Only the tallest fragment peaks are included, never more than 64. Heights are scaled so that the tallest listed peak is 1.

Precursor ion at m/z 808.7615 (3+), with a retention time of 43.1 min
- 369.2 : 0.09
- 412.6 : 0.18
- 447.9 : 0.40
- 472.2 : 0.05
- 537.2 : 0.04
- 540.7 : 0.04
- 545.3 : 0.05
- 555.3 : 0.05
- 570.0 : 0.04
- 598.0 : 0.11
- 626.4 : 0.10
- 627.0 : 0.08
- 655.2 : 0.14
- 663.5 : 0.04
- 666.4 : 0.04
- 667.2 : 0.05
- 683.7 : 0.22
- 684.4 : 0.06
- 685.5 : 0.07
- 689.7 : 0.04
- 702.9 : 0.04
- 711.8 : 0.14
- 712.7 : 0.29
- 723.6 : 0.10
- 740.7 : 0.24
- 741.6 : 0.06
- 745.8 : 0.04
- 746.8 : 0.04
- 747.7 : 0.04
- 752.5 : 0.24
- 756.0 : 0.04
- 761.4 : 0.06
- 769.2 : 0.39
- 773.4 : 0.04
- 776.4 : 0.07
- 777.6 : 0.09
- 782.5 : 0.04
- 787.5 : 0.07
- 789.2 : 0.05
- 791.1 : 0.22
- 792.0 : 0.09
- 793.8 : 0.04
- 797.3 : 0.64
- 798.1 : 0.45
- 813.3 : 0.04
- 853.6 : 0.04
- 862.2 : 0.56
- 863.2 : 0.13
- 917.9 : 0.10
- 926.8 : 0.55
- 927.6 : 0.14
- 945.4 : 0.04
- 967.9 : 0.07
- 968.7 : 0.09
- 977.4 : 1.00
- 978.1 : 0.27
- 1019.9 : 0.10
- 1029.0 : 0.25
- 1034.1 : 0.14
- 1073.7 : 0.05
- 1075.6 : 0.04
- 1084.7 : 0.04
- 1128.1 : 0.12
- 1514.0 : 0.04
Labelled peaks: 369.2 is y3, 412.6 is y5++, 447.9 is y6++, 472.2 is b5, 545.3 is a6, 555.3 is b6-H2O, 598.0 is y10++, 626.4 is y11++, 655.2 is y12++, 683.7 is y13++, 684.4 is b7-H2O, 702.9 is y14-H2O++, 711.8 is y14++, 740.7 is y15++, 752.5 is y23+++, 769.2 is y16++, 797.3 is y17++, 813.3 is b8-H2O, 862.2 is y18++, 917.9 is y19-NH3++ or y19-H2O++, 926.8 is y19++, 945.4 is b10, 977.4 is y20++, 1019.9 is b22-H2O++ or b22-NH3++, 1029.0 is b22++
Sequence: VASTLTEEGGGGGGGGGSVAPK(tmt)PPR [firm, 99%]
PTMs: a TMT 6/10/11-plex tag on K22 | Molecular formula: C99[13C]4H171N30[15N]O36 | Calculated monoisotopic mass: 2423.2608 Da | Mass error: +0.8 ppm | Backbone bonds with an ion: 15 of 24 | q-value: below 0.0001 | Protein match: Zinc finger protein 384 (ZNF384, Q8TF68) | Position in protein: 168-192 | Residues the ladder does not order: V1-A2, S3-L5, G16-V19, P21-K22, P23-R25

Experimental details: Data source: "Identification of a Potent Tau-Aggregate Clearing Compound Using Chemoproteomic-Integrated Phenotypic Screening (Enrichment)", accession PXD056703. Derived from Homo sapiens. Experimental condition: strain: SH-SY5Y; material: cell lysate; extract: streptavidin enrichment of probe-labelled proteins. Digestion enzyme: trypsin. Run on Orbitrap Fusion Lumos, fragmented with CID. The fragment scans are low resolution (about ±0.5 m/z).